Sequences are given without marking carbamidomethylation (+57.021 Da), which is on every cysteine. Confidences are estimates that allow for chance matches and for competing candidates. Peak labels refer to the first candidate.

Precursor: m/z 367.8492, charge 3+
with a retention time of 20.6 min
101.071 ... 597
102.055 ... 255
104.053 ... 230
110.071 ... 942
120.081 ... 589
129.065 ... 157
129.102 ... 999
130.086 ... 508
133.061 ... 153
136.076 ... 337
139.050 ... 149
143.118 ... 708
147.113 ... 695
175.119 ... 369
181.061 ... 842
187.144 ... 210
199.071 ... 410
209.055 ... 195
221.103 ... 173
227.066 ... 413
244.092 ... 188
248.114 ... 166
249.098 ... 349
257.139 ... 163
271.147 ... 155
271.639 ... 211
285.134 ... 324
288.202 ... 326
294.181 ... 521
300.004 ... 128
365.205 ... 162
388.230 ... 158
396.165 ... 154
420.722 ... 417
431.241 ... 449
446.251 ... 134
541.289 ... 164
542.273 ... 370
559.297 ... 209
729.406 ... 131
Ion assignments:
y1 +K 147.113
y2 +F 294.181
y3 +H 431.241
y4 +Q 559.297
y6 +GL 729.406
y6(2+) 365.205
y1-H2O 129.102
y1-NH3 130.086
y4-H2O 541.289
y4-NH3 542.273
y4-NH3(2+) 271.639
y7-NH3(2+) 420.722
b2-H2O 227.066
b7-NH3(2+) 396.165
a1 102.055
int(DQ) 244.092
int(HF-CO) 257.139
int(HF) 285.134
immonium Q 101.071
immonium H 110.071
immonium F 120.081
Candidate sequences:
1) EDQGLQHFK | 99%
Calculated monoisotopic mass: 1100.5251 Da
Precursor error: +0.6 ppm
Backbone bonds with an ion: 5 of 8
Protein's organism: Mus musculus
Neutral mass: 1100.526 Da

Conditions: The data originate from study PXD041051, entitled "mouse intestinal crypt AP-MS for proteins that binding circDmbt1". The biological material was derived from Mus musculus. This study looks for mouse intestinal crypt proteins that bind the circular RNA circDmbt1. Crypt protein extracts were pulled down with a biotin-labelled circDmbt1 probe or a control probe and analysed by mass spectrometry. Biotin-coupled circDmbt1 or control RNA probe bound to avidin magnetic beads, incubated with intestinal crypt protein extract; bound proteins eluted, silver stained and analysed by LC-MS/MS on a Q Exactive. Experimental condition: material: intestinal crypt protein extract; treatment: circDmbt1 RNA probe pull-down; extract: biotin RNA probe pull-down eluate. The protease here was trypsin. The measurements used Q Exactive as the mass spectrometer and HCD for fragmentation.